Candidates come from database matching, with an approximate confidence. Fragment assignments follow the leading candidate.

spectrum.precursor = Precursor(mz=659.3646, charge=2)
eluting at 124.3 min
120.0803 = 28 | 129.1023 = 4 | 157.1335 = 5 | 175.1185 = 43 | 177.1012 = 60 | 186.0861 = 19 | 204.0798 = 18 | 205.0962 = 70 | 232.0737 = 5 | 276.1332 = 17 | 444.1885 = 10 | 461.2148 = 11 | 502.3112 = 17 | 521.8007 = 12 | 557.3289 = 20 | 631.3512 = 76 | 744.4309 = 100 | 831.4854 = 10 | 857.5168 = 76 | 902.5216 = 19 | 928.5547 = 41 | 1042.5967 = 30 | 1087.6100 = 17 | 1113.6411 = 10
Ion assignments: 120.0803 -> immonium F | 175.1185 -> y1 | 177.1012 -> a2 | 186.0861 -> int. AN | 205.0962 -> b2 | 276.1332 -> b3 | 444.1885 -> b5-17 | 461.2148 -> b5 | 502.3112 -> y4 | 521.8007 -> y9(2+) | 631.3512 -> y5 | 744.4309 -> y6 | 857.5168 -> y7 | 928.5547 -> y8 | 1042.5967 -> y9 | 1113.6411 -> y10
Best match: GFANALIEQAKR
Reliability: 0.99
Competing matches: none close
Modifications: none
Monoisotopic mass: 1316.7201 Da
Precursor error: -4.1 ppm
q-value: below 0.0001
Observed mass: 1316.715 Da
Stretches of unproven order: G1-F2, Q9-K11

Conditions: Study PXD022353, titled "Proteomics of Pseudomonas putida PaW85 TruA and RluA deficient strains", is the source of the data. Source species: Pseudomonas putida KT2440. Conditions of this sample: strain: PaW85 (KT2440 isogenic); material: whole cells; genotype: rluA deletion; medium: M9 glucose + casamino acids; time: mid-log phase. Enzyme used for proteolysis: trypsin. The mass spectrometer used for acquisition was LTQ Orbitrap XL.